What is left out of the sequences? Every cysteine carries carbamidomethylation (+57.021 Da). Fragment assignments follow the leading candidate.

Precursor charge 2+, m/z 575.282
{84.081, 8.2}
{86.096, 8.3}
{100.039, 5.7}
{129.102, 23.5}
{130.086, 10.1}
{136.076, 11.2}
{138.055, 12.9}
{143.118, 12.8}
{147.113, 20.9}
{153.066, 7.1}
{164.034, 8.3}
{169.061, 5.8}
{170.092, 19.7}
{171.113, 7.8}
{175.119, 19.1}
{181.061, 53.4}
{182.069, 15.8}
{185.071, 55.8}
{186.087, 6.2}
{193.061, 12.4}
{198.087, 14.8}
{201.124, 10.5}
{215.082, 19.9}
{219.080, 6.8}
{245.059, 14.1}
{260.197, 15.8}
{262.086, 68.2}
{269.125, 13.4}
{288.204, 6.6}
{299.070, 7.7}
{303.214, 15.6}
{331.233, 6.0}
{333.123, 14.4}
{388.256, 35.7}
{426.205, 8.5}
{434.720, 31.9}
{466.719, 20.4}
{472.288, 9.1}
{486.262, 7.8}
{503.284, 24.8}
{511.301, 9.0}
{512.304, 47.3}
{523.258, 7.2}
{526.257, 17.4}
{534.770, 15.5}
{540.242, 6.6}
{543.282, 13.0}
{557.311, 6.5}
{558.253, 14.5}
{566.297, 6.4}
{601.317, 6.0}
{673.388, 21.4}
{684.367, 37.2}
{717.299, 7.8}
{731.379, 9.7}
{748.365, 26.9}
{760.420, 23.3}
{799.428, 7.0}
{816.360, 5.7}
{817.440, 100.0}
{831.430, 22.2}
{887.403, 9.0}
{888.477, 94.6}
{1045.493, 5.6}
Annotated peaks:
y1 147.113
y2 260.197
y3 331.233
y4 388.256
y5 503.284
y7 673.388
y8 760.420
y9 817.440
y10 888.477
b2 262.086
b3 333.123
y1-H2O 129.102
y1-NH3 130.086
y9-H2O 799.428
b2-CH4SO 198.087
b2-NH3 245.059
b3-CH4SO 269.125
parent-CH4SO 2+ 543.282
Imm-K-NH3 84.081
Imm-L/I 86.096
Call: NM(ox)AGSVAN(deam)GALK
Conf.: very strong, 99%
Formula: C46H80N14O18S
Theoretical neutral mass: 1148.5496 Da
Intensity explained: 45%
Order not shown by the fragments: N1-M2, V6-A7

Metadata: Sample: Lathyrus oleraceus. The sample: material: chloroplast membrane fraction; extract: sucrose gradient membrane fraction, in-gel tryptic digest. The digesting enzyme was trypsin. Data were collected on Orbitrap Eclipse.